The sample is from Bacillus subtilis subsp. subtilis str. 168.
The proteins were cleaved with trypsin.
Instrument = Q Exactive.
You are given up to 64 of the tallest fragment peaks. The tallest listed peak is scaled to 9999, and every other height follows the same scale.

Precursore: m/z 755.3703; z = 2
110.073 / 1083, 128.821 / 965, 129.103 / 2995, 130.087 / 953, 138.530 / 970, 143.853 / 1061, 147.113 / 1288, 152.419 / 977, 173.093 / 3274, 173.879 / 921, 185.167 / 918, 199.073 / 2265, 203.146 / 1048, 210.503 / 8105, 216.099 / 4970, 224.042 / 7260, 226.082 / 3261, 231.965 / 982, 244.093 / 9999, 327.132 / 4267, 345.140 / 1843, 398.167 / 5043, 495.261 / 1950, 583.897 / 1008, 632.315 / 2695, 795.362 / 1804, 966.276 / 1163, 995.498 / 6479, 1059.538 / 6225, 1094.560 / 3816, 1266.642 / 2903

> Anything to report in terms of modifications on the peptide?
No reportable modification.

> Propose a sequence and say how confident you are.
NETAVSLYHNYAK (very high)

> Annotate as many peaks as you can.
110.073 → H immonium
129.103 → y1-H2O
130.087 → y1-NH3
147.113 → y1
173.093 → int(TA)
216.099 → a2
226.082 → b2-H2O
244.093 → b2
327.132 → b3-H2O
345.140 → b3
398.167 → b4-H2O
495.261 → y4
632.315 → y5
995.498 → y8
1094.560 → y9
1266.642 → y11

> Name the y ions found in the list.
y1, y4, y5, y8, y9 and y11.

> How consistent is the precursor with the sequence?
The expected m/z is 755.3703, making the error +0.1 ppm.